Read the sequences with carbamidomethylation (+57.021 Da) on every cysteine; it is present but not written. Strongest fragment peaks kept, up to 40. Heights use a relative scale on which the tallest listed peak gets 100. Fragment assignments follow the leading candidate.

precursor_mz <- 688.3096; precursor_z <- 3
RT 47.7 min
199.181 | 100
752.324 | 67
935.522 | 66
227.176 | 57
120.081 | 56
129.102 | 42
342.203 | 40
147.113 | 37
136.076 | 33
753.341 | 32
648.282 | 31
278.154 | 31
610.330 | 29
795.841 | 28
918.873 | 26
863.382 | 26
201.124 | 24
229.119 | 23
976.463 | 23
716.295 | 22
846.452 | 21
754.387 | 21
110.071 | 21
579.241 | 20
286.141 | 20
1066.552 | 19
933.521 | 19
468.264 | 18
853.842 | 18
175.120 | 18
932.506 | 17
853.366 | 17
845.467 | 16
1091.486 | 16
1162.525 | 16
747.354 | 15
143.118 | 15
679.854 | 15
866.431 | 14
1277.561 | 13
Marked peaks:
  147.113 y1 +K
  278.154 y2 +M
  579.241 y5 +GED
  716.295 y6 +H
  863.382 y7 +F
  976.463 y8 +I
  1091.486 y9 +D
  1162.525 y10 +A
  1277.561 y11 +D
  752.324 y13^2+ +PE
  795.841 y14^2+ +S
  853.366 y15^2+ +D
  918.873 y16^2+ +M
  227.176 b2 +IL
  129.102 y1-18
  199.181 a2
  201.124 internal-DI-28
  229.119 internal-DI
  110.071 imm(H)
  120.081 imm(F)
Interpretation: ILMDSPEDADIFHGEDMK
Certainty: 99%
Mods: none
Error: +2.2 ppm
Explained intensity: 58%
Bonds covered: 13 of 17
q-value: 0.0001
Precursor neutral mass: 2061.907 Da
Order not fixed by the main ion series: P6-E7, G14-D16

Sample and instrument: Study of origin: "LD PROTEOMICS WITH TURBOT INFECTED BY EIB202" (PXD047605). The sample originates from Scophthalmus maximus. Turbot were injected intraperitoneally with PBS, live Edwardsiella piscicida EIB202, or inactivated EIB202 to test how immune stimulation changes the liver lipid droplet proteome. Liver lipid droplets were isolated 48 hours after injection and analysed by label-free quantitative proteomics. Conditions of this sample: material: liver lipid droplets; time: 48 hours post-injection; treatment: PBS injection (control). Digest: trypsin. Spectra from Q Exactive HF, fragmentation method HCD.